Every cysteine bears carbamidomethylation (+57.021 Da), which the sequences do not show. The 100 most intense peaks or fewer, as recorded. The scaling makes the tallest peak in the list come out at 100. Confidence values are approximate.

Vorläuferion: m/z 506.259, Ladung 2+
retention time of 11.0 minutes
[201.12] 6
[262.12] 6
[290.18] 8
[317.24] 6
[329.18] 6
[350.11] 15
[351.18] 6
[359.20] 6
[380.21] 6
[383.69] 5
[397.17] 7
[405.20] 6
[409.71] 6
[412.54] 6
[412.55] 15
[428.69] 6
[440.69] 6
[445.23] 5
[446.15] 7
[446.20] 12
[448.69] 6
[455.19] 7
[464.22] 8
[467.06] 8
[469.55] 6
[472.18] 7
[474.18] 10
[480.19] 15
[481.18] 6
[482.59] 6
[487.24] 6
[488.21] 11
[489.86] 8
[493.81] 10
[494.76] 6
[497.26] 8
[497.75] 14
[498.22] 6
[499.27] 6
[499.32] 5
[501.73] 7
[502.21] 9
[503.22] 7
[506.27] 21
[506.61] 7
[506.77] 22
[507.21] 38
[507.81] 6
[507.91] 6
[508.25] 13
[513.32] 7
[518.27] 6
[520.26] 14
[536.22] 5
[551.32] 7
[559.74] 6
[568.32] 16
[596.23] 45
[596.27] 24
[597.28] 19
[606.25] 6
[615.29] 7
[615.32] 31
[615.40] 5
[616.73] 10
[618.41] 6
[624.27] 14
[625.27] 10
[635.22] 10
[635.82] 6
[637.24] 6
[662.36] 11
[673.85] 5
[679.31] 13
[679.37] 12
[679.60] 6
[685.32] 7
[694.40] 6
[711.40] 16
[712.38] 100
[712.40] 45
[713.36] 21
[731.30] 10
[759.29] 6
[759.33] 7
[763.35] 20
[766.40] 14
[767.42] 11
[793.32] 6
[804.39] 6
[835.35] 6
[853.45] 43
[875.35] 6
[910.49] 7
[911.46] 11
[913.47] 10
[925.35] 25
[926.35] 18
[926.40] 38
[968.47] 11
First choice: TGSSQYAIGK
Match confidence: 90%
Elemental formula: C43H70N12O16
Calculated mass: 1010.5033 Da
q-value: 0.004
Protein match: Histone-like protein (OSJNBa0052F07.24, Q0DMQ1)
Protein positions: 72-81
Organism: Oryza sativa
Measured neutral mass: 1010.503 Da
Peak identities: p-H2O++ 497.26, p-NH3++ 497.75, y5 551.32, b6-H2O 606.25, b6 624.27, b6 isotope 625.27, y6-NH3 662.36, y6 679.37, y7 766.40, y8 853.45

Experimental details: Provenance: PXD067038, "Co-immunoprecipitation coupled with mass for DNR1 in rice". Organism(s): Oryza sativa. Sample details: strain: Zhonghua 11; genotype: pAct::DNR1-Flag transgenic; treatment: anti-Flag co-immunoprecipitation of DNR1-Flag; extract: anti-Flag immunoprecipitate, gel band. Protease for the digest: trypsin. The peptide ions were fragmented by CID; the mass spectrometer was autoflex.